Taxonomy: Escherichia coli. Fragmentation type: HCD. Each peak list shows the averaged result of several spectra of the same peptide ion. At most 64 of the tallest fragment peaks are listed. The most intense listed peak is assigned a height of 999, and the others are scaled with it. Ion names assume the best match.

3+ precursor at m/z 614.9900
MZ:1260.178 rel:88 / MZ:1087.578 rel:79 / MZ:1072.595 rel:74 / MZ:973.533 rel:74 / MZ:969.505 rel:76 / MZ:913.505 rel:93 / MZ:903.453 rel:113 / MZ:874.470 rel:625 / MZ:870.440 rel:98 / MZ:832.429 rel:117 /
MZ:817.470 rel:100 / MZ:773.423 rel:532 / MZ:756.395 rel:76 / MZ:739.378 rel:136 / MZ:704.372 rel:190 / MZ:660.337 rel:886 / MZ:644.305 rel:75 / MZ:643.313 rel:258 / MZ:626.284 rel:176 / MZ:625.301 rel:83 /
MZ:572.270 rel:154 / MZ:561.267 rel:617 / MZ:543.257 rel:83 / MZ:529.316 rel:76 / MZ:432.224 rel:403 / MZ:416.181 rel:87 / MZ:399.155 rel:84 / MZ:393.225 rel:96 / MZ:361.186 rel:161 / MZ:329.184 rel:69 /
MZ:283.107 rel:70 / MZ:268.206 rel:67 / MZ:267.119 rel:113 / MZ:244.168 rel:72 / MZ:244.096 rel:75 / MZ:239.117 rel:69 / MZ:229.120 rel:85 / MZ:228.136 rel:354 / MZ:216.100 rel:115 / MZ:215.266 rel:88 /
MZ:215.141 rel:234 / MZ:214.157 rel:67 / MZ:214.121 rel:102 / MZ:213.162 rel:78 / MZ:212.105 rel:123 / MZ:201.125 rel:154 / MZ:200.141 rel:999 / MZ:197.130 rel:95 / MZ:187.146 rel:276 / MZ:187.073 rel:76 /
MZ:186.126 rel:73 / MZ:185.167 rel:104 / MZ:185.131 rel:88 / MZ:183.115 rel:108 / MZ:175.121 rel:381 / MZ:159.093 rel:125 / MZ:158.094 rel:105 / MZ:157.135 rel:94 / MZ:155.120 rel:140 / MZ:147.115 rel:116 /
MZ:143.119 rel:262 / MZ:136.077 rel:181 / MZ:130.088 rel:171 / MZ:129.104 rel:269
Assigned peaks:
int(AL-CO)	157.135
y1-NH3	158.094
y1	175.121
int(VT-H2O)	183.115
int(AL)	185.131
int(LV-CO)	185.167
int(NV-CO)	186.126
int(GE)	187.073
int(LT-CO)	187.146
int(LT-H2O)	197.130
a2	200.141
int(VT)	201.125
int(LV)	213.162
int(NV)	214.121
int(LT)	215.141
int(TN)	216.100
b2	228.136
int(VE)	229.120
int(NE)	244.096
b3	329.184
y3	361.186
int(TNEA)	416.181
y4	432.224
y5-H2O	543.257
y5	561.267
b5	572.270
b6-H2O	625.301
b6-NH3	626.284
b6	643.313
b6 iso1	644.305
y6	660.337
b7	756.395
y7	773.423
b8	870.440
y8	874.470
b9	969.505
y9	973.533
y10	1087.578
Match: [+57.0215]-GLTNEALNVTLVEAGER - high
Modified residues: carbamidomethylation on the N-terminus; Formula: C77H131N23O29; Monoisotopic mass: 1841.9483 Da; Matched intensity: 73%; Bond coverage: 13 of 16; From protein: Type II NADH:quinone oxidoreductase (ndh, P00393); Residues: 203-219; Taxon: Escherichia coli; Stretches of unproven order: G1-L2, N4-E5, G15-E16